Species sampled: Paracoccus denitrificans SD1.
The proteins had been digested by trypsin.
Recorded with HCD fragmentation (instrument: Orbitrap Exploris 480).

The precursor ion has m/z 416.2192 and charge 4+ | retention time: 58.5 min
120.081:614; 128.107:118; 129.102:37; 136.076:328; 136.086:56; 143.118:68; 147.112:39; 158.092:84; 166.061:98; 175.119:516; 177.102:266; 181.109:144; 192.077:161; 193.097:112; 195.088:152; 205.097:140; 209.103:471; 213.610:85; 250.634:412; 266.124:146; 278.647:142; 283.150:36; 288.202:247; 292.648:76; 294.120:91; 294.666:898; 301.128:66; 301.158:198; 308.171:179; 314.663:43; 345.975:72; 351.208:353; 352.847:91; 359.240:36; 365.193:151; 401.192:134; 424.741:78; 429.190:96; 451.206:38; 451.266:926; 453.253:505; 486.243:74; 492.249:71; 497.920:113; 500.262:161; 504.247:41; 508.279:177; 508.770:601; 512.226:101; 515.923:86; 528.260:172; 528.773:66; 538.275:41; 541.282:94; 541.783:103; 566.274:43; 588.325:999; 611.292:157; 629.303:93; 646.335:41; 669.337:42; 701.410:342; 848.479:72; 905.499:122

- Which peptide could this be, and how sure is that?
  VAHGYTQGFLHYLR
Confidence: confident

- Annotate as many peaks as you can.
  120.081: Imm-F | 136.076: Imm-Y | 143.118: a2+ | 158.092: y1-NH3+ | 175.119: y1+ | 177.102: internal GF-CO | 181.109: internal AH-CO | 195.088: internal HG | 205.097: internal GF | 209.103: internal AH | 266.124: internal AHG | 288.202: y2+ | 294.666: y4++ | 301.128: internal HY | 308.171: b3+ | 351.208: y5++ | 365.193: b4+ | 424.741: y6++ | 429.190: internal AHGY | 451.266: y3+ | 453.253: y7++ | 497.920: y12+++ | 500.262: a5+ | 508.770: y8-NH3++ | 528.260: b5+ | 588.325: y4+ | 611.292: b6-H2O+ | 629.303: b6+ | 669.337: y11-NH3++ | 701.410: y5+ | 848.479: y6+ | 905.499: y7+

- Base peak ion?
  The m/z 588.325 peak is y4+, meaning the last 4 residues (HYLR), charge 1+.